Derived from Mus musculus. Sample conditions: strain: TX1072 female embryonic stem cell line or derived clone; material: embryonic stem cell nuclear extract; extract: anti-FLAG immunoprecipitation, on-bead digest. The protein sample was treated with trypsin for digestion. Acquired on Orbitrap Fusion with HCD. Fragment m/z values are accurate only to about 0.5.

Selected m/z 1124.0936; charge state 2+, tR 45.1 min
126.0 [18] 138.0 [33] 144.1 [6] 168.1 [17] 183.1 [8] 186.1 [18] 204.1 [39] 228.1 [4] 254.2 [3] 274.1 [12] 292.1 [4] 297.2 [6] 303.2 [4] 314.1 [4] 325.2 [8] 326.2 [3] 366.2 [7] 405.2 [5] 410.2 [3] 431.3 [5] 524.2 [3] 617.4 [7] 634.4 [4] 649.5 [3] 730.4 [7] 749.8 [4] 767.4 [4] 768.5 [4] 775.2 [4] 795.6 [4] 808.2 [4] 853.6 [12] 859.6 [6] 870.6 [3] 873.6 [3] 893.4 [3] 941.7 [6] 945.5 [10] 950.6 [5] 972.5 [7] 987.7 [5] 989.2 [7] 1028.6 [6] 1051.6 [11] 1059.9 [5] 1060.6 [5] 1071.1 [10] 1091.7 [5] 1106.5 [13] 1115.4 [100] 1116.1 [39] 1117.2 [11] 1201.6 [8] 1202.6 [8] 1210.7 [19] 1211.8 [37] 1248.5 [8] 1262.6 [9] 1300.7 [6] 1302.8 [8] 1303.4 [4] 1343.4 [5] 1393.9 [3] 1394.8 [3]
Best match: QGQIDNQYQSLLELGEKRK (0.99)
Mods: none; Calculated monoisotopic mass: 2246.1655 Da; Precursor mass error: +3.2 ppm; Explained intensity: 32%; Bond coverage: 10 of 18; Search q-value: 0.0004; Protein: Isoform 2 of Spectrin alpha chain, non-erythrocytic 1 (Sptan1, P16546-2); Protein positions: 1046-1064; Taxon: Mus musculus; Neutral mass: 2246.173 Da; Residues whose order the peaks leave open: Q1-G2, I4-D5, N6-Y8, Q9-L11, G15-E16, R18-K19
Matched peaks: 168.1 -> b2-18 | 186.1 -> b2 | 297.2 -> b3-17 | 303.2 -> y2 | 314.1 -> b3 | 410.2 -> b4-17 | 431.3 -> y3 | 524.2 -> b5-18 | 617.4 -> y5 | 730.4 -> y6 | 767.4 -> b7-17 | 853.6 -> y14^2+ | 859.6 -> y7 | 972.5 -> y8 | 1115.4 -> precursor-18^2+ | 1300.7 -> y11